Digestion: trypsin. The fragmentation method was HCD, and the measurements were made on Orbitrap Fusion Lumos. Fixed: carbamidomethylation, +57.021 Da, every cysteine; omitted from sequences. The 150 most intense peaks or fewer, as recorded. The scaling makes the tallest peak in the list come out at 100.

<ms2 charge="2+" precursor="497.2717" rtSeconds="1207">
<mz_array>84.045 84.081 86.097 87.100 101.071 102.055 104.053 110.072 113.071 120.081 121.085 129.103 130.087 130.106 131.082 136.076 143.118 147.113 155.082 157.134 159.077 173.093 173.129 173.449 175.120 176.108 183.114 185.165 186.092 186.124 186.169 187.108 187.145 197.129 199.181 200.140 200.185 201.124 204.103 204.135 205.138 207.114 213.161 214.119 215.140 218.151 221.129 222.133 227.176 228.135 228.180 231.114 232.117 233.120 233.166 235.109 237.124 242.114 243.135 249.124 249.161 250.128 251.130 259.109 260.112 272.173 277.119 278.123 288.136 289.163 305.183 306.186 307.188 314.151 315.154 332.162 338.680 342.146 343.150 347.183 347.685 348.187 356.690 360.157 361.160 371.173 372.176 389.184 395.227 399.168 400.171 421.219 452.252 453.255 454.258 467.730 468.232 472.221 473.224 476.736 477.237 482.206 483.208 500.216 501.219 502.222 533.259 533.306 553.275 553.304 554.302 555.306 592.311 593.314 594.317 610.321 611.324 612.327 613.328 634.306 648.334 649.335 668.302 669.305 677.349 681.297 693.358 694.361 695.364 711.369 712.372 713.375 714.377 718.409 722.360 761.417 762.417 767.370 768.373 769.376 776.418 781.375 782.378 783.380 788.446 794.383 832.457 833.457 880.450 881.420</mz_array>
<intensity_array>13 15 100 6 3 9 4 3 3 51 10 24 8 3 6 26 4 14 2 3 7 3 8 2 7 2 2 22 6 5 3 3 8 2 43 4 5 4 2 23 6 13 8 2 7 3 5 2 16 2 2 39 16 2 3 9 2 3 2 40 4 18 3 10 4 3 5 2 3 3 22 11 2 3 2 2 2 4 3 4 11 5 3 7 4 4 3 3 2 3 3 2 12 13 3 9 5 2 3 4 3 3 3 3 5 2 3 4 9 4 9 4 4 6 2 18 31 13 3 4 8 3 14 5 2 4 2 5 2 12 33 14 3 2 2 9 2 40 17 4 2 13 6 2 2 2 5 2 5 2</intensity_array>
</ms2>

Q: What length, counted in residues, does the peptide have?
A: Residue count: 9.

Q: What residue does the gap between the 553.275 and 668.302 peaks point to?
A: Gap of 115.027 observed, consistent with residue mass 115.027 for aspartate (D).

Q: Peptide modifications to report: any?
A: No, none to report.

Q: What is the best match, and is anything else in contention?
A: IIVDTYGGR (confidence 99%)

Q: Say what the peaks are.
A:
175.120 → y1
289.163 → y3
553.275 → y5
668.302 → y6
767.370 → y7
880.450 → y8
227.176 → b2
199.181 → a2
86.097 → imm(L/I)
136.076 → imm(Y)
87.100 → imm(L/I) 13C
200.185 → a2 13C
228.180 → b2 13C
669.305 → y6 13C
768.373 → y7 13C
769.376 → y7 13C2